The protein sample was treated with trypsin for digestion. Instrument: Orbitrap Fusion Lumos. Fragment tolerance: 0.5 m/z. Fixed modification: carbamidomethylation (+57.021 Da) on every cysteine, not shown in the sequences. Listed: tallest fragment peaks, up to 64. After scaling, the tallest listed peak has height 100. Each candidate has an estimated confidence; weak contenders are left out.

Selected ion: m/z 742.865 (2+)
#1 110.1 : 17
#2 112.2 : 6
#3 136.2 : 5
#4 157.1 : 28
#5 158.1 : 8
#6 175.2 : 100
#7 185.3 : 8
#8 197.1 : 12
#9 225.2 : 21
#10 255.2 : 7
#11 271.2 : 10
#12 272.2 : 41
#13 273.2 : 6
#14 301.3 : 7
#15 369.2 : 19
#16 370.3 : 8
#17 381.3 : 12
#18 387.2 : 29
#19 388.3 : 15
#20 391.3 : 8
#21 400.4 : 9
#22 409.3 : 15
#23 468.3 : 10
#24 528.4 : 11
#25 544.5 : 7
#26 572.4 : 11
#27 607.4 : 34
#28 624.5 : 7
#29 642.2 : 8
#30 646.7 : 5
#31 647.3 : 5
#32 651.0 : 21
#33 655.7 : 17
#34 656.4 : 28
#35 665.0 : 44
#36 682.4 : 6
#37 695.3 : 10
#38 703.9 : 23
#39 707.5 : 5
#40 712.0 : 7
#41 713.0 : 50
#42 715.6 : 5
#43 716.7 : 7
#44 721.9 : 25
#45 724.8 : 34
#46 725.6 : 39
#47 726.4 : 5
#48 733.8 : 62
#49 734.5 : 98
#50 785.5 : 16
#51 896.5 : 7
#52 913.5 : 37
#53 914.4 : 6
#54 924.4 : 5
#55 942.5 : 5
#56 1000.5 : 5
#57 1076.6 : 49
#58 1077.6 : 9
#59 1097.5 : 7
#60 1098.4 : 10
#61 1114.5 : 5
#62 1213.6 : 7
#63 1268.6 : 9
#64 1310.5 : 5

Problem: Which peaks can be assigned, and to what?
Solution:
- y1 +R, 175.2
- y3 +QP, 400.4
- y4 +Q, 528.4
- y5 +Q, 656.4
- y6 +E, 785.5
- y7 +Q, 913.5
- y8 +Y, 1076.6
- y10++ +SH, 651.0
- y11++ +I, 707.5
- b2 +AI, 185.3
- b4 +SH, 409.3
- b5 +Y, 572.4
- b11, 1310.5
- y7-NH3, 896.5
- b4-H2O, 391.3
- b6-H2O, 682.4
- a4, 381.3
- a5, 544.5
- a2 or y1-H2O, 157.1
- y2 or b3, 272.2
- y9++ or b10++, 607.4
- precursor-H2O++, 733.8
- immonium H, 110.1
- immonium Y, 136.2
- y7 isotope, 914.4
- y8 isotope, 1077.6

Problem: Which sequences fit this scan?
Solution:
1. AISHYQEQQQPR [secure, 99%]

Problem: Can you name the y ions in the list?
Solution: y1, y3, y4, y5, y6, y7, y8, y10 and y11.